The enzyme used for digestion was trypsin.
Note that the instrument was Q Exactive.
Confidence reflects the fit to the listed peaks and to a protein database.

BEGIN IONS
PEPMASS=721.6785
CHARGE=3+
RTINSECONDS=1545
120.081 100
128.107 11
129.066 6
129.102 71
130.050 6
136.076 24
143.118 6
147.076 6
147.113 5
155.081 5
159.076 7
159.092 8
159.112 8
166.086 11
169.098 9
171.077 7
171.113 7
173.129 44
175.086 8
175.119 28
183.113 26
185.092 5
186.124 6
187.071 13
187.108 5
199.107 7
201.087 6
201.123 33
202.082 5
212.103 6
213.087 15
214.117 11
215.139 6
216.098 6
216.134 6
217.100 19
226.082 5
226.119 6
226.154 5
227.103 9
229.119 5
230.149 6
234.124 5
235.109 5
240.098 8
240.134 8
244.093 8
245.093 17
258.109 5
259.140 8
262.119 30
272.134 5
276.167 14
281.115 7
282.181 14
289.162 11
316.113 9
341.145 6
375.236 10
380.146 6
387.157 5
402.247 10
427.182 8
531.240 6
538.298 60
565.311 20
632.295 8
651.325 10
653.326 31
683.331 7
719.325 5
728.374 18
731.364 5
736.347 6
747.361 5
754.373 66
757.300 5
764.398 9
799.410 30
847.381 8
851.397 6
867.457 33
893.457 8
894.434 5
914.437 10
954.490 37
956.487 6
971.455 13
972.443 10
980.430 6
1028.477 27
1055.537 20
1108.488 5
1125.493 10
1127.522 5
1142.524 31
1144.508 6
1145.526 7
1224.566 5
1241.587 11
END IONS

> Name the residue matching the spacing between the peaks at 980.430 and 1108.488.
The peaks are 128.058 apart, matching glutamine (Q) with residue mass 128.059.

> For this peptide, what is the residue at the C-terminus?
Arginine, written R.

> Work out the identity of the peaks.
  175.119 y1
  276.167 y2
  375.236 y3
  538.298 y4
  653.326 y5
  754.373 y6
  867.457 y7
  954.490 y8
  1055.537 y9
  262.119 b2
  851.397 b8
  980.430 b9
  1108.488 b10
  259.140 y2-17
  245.093 b2-17
  234.124 a2
  316.113 internal-GEE
  380.146 internal-TDY
  120.081 imm(F)
  136.076 imm(Y)

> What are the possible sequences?
FNSTKSGEEQTSLTDYVTR, secure, 99%

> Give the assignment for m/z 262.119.
m/z 262.119 = b2; the first 2 residues (FN), charge 1+.

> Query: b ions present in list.
b2, b8, b9 and b10.

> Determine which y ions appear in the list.
y1, y2, y3, y4, y5, y6, y7, y8 and y9.

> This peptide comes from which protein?
Heat shock protein 90 (AA0117_g11809, A0A4Q4N204, Alternaria alternata), residues 470 to 488 (not unique: other genes encoding it, 1).